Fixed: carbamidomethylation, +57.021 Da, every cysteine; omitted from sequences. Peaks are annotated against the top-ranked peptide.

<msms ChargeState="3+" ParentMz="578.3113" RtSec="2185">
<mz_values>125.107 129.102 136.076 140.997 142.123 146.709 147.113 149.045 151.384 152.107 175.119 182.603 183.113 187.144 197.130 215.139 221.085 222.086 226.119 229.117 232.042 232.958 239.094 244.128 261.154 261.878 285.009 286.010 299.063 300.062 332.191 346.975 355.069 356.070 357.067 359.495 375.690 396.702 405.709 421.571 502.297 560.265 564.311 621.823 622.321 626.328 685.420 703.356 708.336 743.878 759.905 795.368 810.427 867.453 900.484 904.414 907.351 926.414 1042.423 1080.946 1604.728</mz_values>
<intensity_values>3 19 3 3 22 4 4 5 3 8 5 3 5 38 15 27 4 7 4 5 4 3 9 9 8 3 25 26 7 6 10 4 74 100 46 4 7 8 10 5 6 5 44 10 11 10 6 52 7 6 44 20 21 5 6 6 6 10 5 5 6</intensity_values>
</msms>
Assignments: y1 (147.113), y2 (261.154), y3 (332.191), y5 (502.297), y9 (900.484), y11^2+ (564.311), y12^2+ (621.823), y13^2+ (703.356), y14^2+ (759.905), y15^2+ (810.427), b2 (215.139), y1-H2O (129.102), y2-NH3 (244.128), b2-H2O (197.130), a2 (187.144), imm. Y (136.076), y12^2+ iso1 (622.321)
Possible peptides:
* LTIYDARPSVN[+0.9840]AVANK (0.99)
Modified residues: deamidation on N11; Share of listed intensity explained: 39%; Source protein: Myotubularin (MTM1, Q13496); Species: Homo sapiens

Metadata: The sample was taken from Homo sapiens. The protease here was trypsin. Fragmentation was done with HCD.